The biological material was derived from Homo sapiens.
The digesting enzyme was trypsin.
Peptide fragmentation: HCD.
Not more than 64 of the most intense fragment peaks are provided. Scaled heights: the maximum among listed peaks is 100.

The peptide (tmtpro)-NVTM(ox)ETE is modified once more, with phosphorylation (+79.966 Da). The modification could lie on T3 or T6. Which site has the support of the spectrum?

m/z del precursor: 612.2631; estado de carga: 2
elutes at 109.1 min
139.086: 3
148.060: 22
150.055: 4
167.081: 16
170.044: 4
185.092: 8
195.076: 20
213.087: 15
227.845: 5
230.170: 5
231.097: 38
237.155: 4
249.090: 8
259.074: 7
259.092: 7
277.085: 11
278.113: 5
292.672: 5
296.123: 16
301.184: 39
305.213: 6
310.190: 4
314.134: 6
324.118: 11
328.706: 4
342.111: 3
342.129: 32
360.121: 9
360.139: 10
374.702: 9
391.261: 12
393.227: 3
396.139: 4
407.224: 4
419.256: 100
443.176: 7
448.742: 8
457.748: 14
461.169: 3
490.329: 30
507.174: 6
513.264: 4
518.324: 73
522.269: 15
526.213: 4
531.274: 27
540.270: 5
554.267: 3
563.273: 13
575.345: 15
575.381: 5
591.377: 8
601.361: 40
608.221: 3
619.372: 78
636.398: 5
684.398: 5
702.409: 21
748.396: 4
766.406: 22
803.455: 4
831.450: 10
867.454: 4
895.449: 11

When tested against b3 at 619.372, b4 at 766.406 and b5 at 895.449, the placement at T6 holds and the placement at T3 does not. (tmtpro)-NVTM(ox)ET(ph)E, modified at T6.

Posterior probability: 99%
Peak identities:
ion	m/z
y1	148.060
y2-H3PO4	231.097
int. TM(ox)	249.090
int. M(ox)E-H2O	259.074
int. M(ox)E	277.085
tag ion	305.213
y3-H3PO4	360.139
a1	391.261
b1	419.256
a2	490.329
y4-H3PO4	507.174
b2	518.324
parent-H3PO4(2+)	563.273
a3	591.377
b3-H2O	601.361
y5-H3PO4	608.221
b3	619.372
b4-CH4SO	702.409
b4-H2O	748.396
b4	766.406
b5-CH4SO	831.450
a5	867.454
b5	895.449